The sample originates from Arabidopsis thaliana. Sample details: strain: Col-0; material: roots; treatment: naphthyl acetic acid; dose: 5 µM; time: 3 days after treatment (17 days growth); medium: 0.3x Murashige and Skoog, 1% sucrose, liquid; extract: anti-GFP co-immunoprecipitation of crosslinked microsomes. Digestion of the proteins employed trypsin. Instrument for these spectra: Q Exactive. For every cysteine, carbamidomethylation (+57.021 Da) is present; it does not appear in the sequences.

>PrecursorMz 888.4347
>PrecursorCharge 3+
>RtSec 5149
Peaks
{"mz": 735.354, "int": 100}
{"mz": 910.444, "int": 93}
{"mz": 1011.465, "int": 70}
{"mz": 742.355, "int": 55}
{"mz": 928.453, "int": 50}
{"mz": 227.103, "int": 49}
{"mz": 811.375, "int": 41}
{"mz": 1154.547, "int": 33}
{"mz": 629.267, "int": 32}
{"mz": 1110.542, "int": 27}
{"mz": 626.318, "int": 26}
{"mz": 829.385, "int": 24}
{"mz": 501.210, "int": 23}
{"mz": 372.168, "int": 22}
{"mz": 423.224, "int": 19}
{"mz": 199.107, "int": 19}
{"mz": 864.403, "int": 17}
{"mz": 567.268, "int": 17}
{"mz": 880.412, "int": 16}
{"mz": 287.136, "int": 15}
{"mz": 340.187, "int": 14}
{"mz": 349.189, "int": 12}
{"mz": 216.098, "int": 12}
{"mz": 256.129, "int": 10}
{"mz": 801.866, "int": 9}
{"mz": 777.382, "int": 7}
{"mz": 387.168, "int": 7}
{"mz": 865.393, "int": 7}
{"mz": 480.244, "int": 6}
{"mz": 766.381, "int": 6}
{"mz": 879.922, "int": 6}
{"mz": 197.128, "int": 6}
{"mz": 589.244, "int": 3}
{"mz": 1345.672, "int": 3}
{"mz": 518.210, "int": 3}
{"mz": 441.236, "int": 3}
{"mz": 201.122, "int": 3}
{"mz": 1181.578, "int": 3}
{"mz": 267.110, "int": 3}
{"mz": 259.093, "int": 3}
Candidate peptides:
* AYHEQLSVPEITNAVFEPASMMAK (confidence 99%)
PTMs: none; Calculated mass: 2662.2771 Da; Error: +1.9 ppm; Backbone bonds with an ion: 14 of 23; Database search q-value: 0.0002; Neutral mass: 2662.282 Da
Annotation:
* 197.128 = int VP
* 199.107 = int PE-CO
* 201.122 = y2-NH3
* 216.098 = int TN
* 227.103 = int PE
* 256.129 = int PAS
* 267.110 = int HE
* 287.136 = int TNA
* 340.187 = int PEI
* 349.189 = y3
* 372.168 = b3
* 387.168 = int PASM
* 441.236 = int PEIT
* 501.210 = b4
* 518.210 = int PASMM
* 567.268 = y5
* 589.244 = int PASMMA
* 626.318 = int PEITNA
* 629.267 = b5
* 735.354 = y7
* 742.355 = b6
* 777.382 = b14²⁺
* 811.375 = b7-H2O
* 829.385 = b7
* 864.403 = y8
* 910.444 = b8-H2O
* 928.453 = b8
* 1011.465 = y9
* 1110.542 = y10
* 1154.547 = b10
* 1181.578 = y11